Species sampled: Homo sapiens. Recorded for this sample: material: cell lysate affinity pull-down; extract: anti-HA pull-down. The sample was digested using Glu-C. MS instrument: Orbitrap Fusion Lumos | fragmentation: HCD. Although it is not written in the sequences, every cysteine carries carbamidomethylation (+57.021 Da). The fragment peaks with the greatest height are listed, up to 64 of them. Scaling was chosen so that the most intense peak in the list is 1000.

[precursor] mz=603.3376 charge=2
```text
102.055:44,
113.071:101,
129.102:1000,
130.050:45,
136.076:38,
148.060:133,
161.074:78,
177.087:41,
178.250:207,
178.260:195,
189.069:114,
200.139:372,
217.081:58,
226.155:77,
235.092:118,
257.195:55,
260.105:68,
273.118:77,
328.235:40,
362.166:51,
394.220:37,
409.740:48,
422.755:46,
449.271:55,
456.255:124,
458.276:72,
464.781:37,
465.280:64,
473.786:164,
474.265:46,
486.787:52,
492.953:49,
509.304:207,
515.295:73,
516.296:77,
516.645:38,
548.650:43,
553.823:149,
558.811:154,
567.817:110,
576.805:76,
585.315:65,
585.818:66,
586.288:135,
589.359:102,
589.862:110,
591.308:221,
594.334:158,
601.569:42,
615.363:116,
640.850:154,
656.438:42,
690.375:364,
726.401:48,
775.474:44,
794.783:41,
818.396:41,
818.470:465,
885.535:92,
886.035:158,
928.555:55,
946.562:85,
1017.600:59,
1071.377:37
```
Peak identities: {"177.087": "y2", "362.166": "y5", "591.308": "y7", "690.375": "y8", "818.470": "y9", "409.740": "y9^2+", "946.562": "y10", "473.786": "y10^2+", "1017.600": "y11", "509.304": "y11^2+", "189.069": "b2", "260.105": "b3", "516.296": "b5", "615.363": "b6", "422.755": "b8^2+", "458.276": "b9^2+", "486.787": "b10^2+", "515.295": "b11^2+", "558.811": "b12^2+", "273.118": "y4-H2O", "928.555": "y10-H2O", "464.781": "y10-H2O^2+", "449.271": "b9-H2O^2+", "161.074": "a2", "594.334": "parent-H2O^2+", "200.139": "int(AK)", "257.195": "int(KK)", "328.235": "int(AKK)"}
Best match: GMAKKVTKAGGSA
Confidence: very high, 99%
Modifications: none | Formula: C50H92N16O16S | Calculated mass: 1204.6598 Da | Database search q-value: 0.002 | Neutral mass: 1204.661 Da | Termini: one end was not made by the enzyme